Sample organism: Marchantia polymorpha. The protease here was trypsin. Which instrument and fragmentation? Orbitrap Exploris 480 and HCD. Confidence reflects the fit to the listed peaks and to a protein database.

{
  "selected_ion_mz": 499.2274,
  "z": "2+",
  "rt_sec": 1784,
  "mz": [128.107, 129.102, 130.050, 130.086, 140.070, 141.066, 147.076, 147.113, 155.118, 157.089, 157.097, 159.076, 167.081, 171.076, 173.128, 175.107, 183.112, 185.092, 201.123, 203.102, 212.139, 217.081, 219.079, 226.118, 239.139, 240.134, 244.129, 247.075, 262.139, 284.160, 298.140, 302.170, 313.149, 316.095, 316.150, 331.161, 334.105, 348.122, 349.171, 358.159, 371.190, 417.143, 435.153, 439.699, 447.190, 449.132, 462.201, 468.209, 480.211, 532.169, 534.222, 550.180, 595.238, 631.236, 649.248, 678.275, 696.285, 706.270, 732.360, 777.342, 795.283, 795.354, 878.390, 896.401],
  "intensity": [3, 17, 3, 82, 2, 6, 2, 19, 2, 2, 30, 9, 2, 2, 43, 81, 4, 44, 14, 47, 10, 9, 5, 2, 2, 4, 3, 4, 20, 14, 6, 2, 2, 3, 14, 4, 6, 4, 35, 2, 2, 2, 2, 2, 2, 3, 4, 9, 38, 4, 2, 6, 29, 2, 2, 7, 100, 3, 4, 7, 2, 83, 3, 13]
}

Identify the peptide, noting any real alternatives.
TTVTDMSDK
Estimated confidence: 0.99
Could also be: none found

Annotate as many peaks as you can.
129.102 = y(1)-H2O+; 130.086 = y(1)-NH3+; 147.113 = y(1)+; 173.128 = TV-CO internal; 175.107 = a(2)+; 183.112 = TV-H2O internal; 185.092 = b(2)-H2O+; 201.123 = TV internal; 203.102 = b(2)+; 217.081 = TD internal; 219.079 = MS internal; 244.129 = y(2)-H2O+; 247.075 = DM internal; 262.139 = y(2)+; 284.160 = b(3)-H2O+; 298.140 = VTD-H2O internal; 302.170 = b(3)+; 316.095 = DMS-H2O internal; 316.150 = VTD internal; 331.161 = y(3)-H2O+; 334.105 = DMS internal; 348.122 = TDM internal; 349.171 = y(3)+; 435.153 = TDMS internal; 439.699 = y(8)-H2O++; 447.190 = VTDM internal; 449.132 = DMSD internal; 462.201 = y(4)-H2O+; 480.211 = y(4)+; 595.238 = y(5)+; 678.275 = y(6)-H2O+; 696.285 = y(6)+; 777.342 = y(7)-H2O+; 795.354 = y(7)+; 878.390 = y(8)-H2O+; 896.401 = y(8)+

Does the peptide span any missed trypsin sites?
Count: 0.